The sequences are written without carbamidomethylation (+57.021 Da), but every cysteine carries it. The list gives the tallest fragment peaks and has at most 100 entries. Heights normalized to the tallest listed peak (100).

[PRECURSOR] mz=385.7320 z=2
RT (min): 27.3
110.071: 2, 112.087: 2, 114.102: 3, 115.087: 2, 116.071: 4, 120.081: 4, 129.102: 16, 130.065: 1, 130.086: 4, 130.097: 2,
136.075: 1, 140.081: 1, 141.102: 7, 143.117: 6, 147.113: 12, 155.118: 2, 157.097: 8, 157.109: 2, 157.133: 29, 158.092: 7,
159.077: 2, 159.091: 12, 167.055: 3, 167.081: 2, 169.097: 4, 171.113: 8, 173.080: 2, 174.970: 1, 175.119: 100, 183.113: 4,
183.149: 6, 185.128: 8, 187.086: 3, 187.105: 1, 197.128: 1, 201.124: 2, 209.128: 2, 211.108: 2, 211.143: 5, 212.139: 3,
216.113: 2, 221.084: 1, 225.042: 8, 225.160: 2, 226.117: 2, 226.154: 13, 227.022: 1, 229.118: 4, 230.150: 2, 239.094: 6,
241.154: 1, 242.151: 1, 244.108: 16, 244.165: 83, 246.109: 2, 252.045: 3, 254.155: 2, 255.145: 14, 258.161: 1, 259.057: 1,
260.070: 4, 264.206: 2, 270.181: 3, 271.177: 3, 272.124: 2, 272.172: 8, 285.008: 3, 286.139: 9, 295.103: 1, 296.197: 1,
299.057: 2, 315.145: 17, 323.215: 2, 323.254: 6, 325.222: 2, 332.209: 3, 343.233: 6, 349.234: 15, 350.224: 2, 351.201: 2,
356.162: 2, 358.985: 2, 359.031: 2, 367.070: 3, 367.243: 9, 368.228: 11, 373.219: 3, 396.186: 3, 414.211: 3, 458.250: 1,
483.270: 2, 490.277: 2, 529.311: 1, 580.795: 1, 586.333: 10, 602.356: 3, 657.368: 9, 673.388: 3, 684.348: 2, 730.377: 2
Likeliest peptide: LAGWVPK
Estimated probability: 99%
Modifications: none | Calculated mass: 769.4487 Da | Precursor mass error: +1.0 ppm | Matched intensity: 37% | Bond coverage: 6 of 6 | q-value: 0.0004 | Order not shown by the fragments: none
Annotated peaks: y1-H2O (129.102), y1-NH3 (130.086), y1 (147.113), a2 (157.133), imm. W (159.091), b2 (185.128), y2-H2O (226.154), b3 (242.151), y2 (244.165), internal AGW (315.145), y3-H2O (325.222), y3 (343.233), internal AGWV (414.211), y4 (529.311), y5 (586.333), y6 (657.368)

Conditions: Peptides were produced with trypsin as the protease. Fragment spectra were generated by HCD and measured on Q Exactive.